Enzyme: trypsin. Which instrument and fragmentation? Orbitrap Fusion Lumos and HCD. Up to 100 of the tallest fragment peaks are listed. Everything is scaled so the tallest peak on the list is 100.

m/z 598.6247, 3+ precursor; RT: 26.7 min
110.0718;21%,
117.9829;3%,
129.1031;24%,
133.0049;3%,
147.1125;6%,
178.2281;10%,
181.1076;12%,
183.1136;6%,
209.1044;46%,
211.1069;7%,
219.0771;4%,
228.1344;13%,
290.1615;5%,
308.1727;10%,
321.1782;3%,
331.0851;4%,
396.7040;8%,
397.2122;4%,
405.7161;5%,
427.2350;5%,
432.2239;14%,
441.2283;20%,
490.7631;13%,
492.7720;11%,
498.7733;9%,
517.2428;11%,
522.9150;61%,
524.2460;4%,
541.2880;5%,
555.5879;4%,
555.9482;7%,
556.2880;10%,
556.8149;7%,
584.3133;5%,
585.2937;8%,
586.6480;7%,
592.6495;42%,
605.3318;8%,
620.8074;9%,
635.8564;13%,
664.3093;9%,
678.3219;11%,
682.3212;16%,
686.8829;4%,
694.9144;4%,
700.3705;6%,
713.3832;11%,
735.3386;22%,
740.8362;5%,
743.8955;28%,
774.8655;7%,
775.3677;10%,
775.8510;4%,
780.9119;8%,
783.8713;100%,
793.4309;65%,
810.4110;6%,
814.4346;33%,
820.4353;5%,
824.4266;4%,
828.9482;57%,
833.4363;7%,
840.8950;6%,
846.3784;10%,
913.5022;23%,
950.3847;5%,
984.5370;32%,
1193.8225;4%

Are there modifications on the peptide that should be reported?
The answer is no.

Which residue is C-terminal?
Arginine, i.e. R.

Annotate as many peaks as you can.
498.7733 (y8++), 556.2880 (y9++), 620.8074 (y10++), 678.3219 (y11++), 735.3386 (y12++), 783.8713 (y13++), 522.9150 (y13+++), 840.8950 (y14++), 228.1344 (b2+), 774.8655 (y13-H2O++), 211.1069 (b2-NH3+), 110.0718 (immonium H), 775.3677 (y13-H2O++ isotope)

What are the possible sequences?
LNPNDEDIHTANERR
Confidence: high
Competing matches: n/a
Further peaks fit a co-eluting peptide: HAVSEGTKAVTKYTSSK (3+), giving 147.1125 (y1+), 209.1044 (b2+), 308.1727 (b3+), 321.1782 (y3+), 524.2460 (b5+), 585.2937 (y5+), 682.3212 (b7+), 713.3832 (y6+), 810.4110 (b8+), 814.4346 (y7+), 913.5022 (y8+), 984.5370 (y9+)